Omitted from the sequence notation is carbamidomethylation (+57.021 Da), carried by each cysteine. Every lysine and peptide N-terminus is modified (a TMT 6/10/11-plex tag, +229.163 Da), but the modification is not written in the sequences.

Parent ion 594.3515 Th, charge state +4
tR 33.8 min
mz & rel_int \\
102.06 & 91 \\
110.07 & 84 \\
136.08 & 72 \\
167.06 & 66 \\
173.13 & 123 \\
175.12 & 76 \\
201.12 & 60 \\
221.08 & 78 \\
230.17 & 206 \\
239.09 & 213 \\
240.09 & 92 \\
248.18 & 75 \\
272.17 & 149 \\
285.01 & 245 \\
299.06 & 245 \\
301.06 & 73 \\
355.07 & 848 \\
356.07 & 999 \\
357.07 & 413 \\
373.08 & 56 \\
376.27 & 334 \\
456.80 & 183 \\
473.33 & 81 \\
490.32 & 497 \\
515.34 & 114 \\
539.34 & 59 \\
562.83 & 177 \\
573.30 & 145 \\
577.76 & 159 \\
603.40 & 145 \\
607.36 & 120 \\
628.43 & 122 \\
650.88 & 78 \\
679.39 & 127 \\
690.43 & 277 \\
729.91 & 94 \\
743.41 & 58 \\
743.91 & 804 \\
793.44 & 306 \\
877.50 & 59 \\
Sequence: KPIN(deam)ATESGEVVSLNK
Reliability: fairly confident, 95%
Modified residues: deamidation on N4 | Chemical formula: C96[13C]12H183N22[15N]3O33 | Mass error: +1.9 ppm | Intensity explained: 39% | Bonds covered: 10 of 15 | Observed mass: 2373.377 Da | Residues whose order the peaks leave open: K1-N4, A5-E7
Assignments: 102.06 -> imm E; 230.17 -> cleaved tag; 376.27 -> y1; 456.80 -> b4++; 490.32 -> y2; 603.40 -> y3; 607.36 -> b7++; 650.88 -> b8++; 679.39 -> b9++; 690.43 -> y4; 743.91 -> b10++; 793.44 -> b11++; 877.50 -> b13-H2O++

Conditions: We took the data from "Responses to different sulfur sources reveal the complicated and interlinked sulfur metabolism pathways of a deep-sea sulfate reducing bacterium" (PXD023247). Origin (species): Oceanidesulfovibrio marinus. Experimental condition: run type: fraction series; strain: CS1; material: cells. The proteins underwent trypsin digestion. Note that the data were acquired on Q Exactive Plus with HCD fragmentation.